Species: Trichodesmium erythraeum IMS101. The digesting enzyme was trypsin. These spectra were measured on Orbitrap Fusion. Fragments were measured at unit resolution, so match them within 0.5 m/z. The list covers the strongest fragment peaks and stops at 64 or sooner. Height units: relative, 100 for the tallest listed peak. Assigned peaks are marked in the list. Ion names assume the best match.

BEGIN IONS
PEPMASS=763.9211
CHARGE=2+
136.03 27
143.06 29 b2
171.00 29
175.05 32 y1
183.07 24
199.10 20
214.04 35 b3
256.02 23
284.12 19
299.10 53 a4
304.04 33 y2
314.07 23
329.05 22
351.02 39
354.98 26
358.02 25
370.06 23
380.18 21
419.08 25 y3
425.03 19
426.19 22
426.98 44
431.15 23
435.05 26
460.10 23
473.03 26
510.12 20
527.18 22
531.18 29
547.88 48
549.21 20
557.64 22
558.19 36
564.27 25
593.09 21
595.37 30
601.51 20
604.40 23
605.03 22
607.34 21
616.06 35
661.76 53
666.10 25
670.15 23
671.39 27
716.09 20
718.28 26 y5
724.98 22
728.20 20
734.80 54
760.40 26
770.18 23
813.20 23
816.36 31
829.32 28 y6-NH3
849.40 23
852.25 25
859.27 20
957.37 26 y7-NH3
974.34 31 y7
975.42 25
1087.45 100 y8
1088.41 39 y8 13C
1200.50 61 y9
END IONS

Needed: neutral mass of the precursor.
The calculation (m/z − 1.00728) × 2 returns 1525.828 Da.

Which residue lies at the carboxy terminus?
R (arginine).

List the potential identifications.
  AAALILQQWLDER (confidence 99%)